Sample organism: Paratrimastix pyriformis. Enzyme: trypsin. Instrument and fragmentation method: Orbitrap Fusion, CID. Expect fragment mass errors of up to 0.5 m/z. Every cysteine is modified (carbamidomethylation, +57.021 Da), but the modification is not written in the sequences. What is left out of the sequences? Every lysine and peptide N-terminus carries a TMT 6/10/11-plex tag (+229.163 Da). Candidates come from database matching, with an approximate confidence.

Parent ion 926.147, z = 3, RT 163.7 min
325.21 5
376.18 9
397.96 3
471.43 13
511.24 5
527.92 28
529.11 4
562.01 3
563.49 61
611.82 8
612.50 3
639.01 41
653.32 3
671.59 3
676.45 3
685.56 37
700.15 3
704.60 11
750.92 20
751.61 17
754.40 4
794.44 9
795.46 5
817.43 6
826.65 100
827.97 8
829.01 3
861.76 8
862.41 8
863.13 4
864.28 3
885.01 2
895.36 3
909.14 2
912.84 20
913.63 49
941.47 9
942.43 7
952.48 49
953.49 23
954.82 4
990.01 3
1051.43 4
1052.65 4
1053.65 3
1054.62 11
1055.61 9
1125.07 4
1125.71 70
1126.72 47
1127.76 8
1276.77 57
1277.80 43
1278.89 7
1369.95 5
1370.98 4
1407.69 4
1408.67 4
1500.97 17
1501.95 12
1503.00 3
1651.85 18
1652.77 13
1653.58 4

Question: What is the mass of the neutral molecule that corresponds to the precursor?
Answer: Result 2775.419 Da; calc: (m/z − 1.00728) × 3.

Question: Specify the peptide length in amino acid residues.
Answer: Its length is 23 residues.

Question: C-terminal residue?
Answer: That is arginine (R).

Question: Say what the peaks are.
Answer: 653.32 y5, 754.40 y6 +T, 952.48 y8 +PT, 1051.43 y9 +V, 1276.77 y11 +PQ, 639.01 y11 2+, 1407.69 y12 +M, 704.60 y12 2+, 1651.85 y14 +PF, 826.65 y14 2+, 794.44 b6, 941.47 b7 +F, 471.43 b7 2+, 1054.62 b8 +L, 527.92 b8 2+, 1125.71 b9 +A, 563.49 b9 2+, 611.82 b10 2+ +P, 1369.95 b11 +F, 685.56 b11 2+, 1500.97 b12 +M, 750.92 b12 2+, 912.84 b15 2+ +PQV, 817.43 y14-H2O 2+, 676.45 b11-H2O 2+, 795.46 b6 M+1, 953.49 y8 M+1, 1126.72 b9 M+1, 1277.80 y11 M+1, 1370.98 b11 M+1, 1408.67 y12 M+1, 1501.95 b12 M+1, 1652.77 y14 M+1

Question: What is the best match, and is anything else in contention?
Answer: TPTPPAFLAPFMPQVPTTSEFDR 0.99

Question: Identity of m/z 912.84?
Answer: The peak at m/z 912.84 belongs to b15 2+, i.e. the first 15 residues (TPTPPAFLAPFMPQV), charge 2+.

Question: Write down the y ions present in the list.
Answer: y5, y6, y8, y9, y11, y12 and y14.